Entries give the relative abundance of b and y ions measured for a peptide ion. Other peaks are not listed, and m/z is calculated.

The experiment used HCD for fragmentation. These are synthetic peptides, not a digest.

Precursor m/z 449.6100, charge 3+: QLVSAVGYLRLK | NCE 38
147.113 / 200 <y1>
242.150 / 40 <b2>
260.197 / 30 <y2>
341.218 / 20 <b3>
346.726 / 50 <y5^2>
375.237 / 80 <y6^2>
416.298 / 90 <y3>
424.771 / 70 <y7^2>
460.290 / 20 <y8^2>
503.806 / 40 <y9^2>
529.382 / 280 <y4>
692.445 / 160 <y5>
749.467 / 999 <y6>
848.535 / 220 <y7>
919.572 / 60 <y8>
1006.604 / 90 <y9>

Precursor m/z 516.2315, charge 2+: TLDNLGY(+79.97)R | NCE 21
175.119 / 20 <y1>
215.139 / 430 <b2>
330.166 / 110 <b3>
409.166 / 50 <y6^2>
418.149 / 40 <y2>
444.209 / 70 <b4>
465.708 / 80 <y7^2>
475.170 / 619 <y3>
557.293 / 130 <b5>
588.254 / 130 <y4>
702.297 / 190 <y5>
817.324 / 999 <y6>
930.408 / 20 <y7>

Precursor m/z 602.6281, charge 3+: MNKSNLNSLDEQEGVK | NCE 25
147.113 / 90 <y1>
246.091 / 50 <b2>
303.203 / 40 <y3>
401.697 / 100 <b7^2>
402.690 / 60 <y7^2>
445.213 / 130 <b8^2>
459.232 / 80 <y8^2>
501.755 / 60 <b9^2>
502.748 / 20 <y9^2>
559.269 / 80 <b10^2>
559.770 / 100 <y10^2>
575.261 / 60 <b5>
688.345 / 110 <b6>
689.346 / 240 <y6>
780.897 / 120 <y14^2>
802.388 / 70 <b7>
804.373 / 999 <y7>
837.918 / 340 <y15^2>
889.420 / 120 <b8>
917.457 / 250 <y8>
1004.490 / 260 <y9>
1118.532 / 70 <y10>

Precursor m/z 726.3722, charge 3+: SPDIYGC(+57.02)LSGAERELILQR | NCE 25
175.119 / 20 <y1>
185.092 / 70 <b2>
300.119 / 280 <b3>
413.203 / 160 <b4>
576.266 / 50 <b5>
592.841 / 30 <y10^2>
636.357 / 60 <y11^2>
692.899 / 50 <y12^2>
772.914 / 70 <y13^2>
801.425 / 569 <y14^2>
882.957 / 999 <y15^2>
939.499 / 160 <y16^2>
997.012 / 250 <y17^2>

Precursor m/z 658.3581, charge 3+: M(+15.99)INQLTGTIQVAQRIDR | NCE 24
175.119 / 30 <y1>
261.127 / 194 <b2>
375.170 / 60 <b3>
503.228 / 89 <b4>
549.823 / 30 <y9^2>
600.346 / 15 <y10^2>
616.312 / 89 <b5>
628.857 / 239 <y11^2>
679.381 / 537 <y12^2>
735.923 / 343 <y13^2>
799.952 / 253 <y14^2>
856.974 / 999 <y15^2>
913.516 / 60 <y16^2>

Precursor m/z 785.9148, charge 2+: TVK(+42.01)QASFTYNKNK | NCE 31
261.156 / 140 <y2>
371.229 / 450 <b3>
503.294 / 100 <y4>
666.357 / 170 <y5>
685.857 / 999 <y11^2>
767.405 / 170 <y6>
914.473 / 90 <y7>
1001.505 / 440 <y8>
1072.542 / 809 <y9>
1182.579 / 100 <b10>
1200.601 / 450 <y10>
1370.706 / 380 <y11>

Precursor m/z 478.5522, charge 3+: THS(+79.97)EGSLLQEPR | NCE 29
175.119 / 60 <y1>
239.114 / 80 <b2>
265.140 / 20 <y4^2>
272.172 / 480 <y2>
321.682 / 70 <y5^2>
340.108 / 20 <b6^2>
401.214 / 210 <y3>
406.112 / 20 <b3>
453.192 / 10 <b8^2>
529.273 / 999 <y4>
535.155 / 20 <b4>
592.176 / 70 <b5>
642.357 / 370 <y5>
679.208 / 180 <b6>
755.441 / 30 <y6>
792.292 / 240 <b7>
905.376 / 40 <b8>

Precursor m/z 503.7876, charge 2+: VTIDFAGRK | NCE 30
147.113 / 30 <y1>
201.123 / 450 <b2>
289.674 / 70 <y5^2>
347.188 / 80 <y6^2>
360.235 / 100 <y3>
403.730 / 430 <y7^2>
429.234 / 70 <b4>
431.272 / 220 <y4>
454.253 / 480 <y8^2>
578.341 / 490 <y5>
693.368 / 999 <y6>
806.452 / 739 <y7>
860.462 / 20 <b8>
907.500 / 230 <y8>

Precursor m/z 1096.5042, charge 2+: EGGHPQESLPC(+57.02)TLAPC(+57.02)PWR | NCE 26
381.152 / 999 <b4>
715.334 / 599 <y5>
735.306 / 200 <b7>
786.372 / 200 <y6>
906.432 / 599 <y15^2>
935.422 / 599 <b9>
1257.587 / 999 <y10>
1477.674 / 200 <b14>

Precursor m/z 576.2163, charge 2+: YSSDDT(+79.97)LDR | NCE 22
175.119 / 60 <y1>
251.103 / 539 <b2>
290.146 / 70 <y2>
403.230 / 60 <y3>
451.169 / 190 <y7^2>
453.162 / 40 <b4>
494.685 / 80 <y8^2>
568.189 / 40 <b5>
584.244 / 50 <y4>
699.271 / 60 <y5>
814.298 / 140 <y6>
901.330 / 999 <y7>
988.362 / 480 <y8>

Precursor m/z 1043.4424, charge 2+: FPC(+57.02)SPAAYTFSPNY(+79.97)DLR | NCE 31
175.119 / 280 <y1>
245.128 / 240 <b2>
288.203 / 629 <y2>
405.159 / 460 <b3>
492.191 / 559 <b4>
731.318 / 120 <b7>
797.851 / 210 <y13^2>
857.355 / 609 <y6>
894.381 / 70 <b8>
944.387 / 789 <y7>
969.908 / 400 <y16^2>
1091.456 / 539 <y8>
1192.503 / 999 <y9>
1355.567 / 669 <y10>
1426.604 / 470 <y11>
1497.641 / 260 <y12>
1594.694 / 849 <y13>
1681.726 / 200 <y14>

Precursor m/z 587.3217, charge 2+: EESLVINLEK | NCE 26
147.113 / 50 <y1>
259.092 / 170 <b2>
276.155 / 60 <y2>
346.124 / 60 <b3>
358.221 / 20 <y6^2>
389.239 / 60 <y3>
414.763 / 30 <y7^2>
458.279 / 40 <y8^2>
459.209 / 40 <b4>
503.282 / 310 <y4>
558.277 / 40 <b5>
616.366 / 999 <y5>
715.435 / 839 <y6>
828.519 / 140 <y7>
915.551 / 509 <y8>
1044.594 / 20 <y9>